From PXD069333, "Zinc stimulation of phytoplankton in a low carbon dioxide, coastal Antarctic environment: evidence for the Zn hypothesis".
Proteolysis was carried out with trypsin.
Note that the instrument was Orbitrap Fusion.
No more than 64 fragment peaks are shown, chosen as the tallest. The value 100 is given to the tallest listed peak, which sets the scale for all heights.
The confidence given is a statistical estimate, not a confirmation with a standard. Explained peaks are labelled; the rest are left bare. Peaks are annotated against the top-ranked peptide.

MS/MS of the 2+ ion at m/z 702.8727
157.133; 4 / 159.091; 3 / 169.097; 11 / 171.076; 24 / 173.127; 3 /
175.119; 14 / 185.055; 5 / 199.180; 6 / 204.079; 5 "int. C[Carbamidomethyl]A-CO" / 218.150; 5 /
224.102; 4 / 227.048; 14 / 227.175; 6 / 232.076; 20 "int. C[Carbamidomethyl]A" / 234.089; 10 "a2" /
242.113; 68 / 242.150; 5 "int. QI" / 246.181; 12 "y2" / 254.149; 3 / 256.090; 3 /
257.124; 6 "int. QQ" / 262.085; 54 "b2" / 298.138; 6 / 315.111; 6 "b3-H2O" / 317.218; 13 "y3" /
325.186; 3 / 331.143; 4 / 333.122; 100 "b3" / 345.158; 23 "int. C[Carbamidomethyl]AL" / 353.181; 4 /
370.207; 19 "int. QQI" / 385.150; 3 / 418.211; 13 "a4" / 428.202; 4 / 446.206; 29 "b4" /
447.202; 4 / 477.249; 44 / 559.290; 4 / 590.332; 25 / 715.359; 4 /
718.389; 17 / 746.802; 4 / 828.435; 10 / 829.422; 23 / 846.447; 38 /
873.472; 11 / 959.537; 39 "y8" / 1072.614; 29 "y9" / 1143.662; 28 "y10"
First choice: TC[Carbamidomethyl]ALVQQIC[Propionamide]AVK
Match probability: 0.35
Close rivals: none found
Measured neutral mass: 1403.731 Da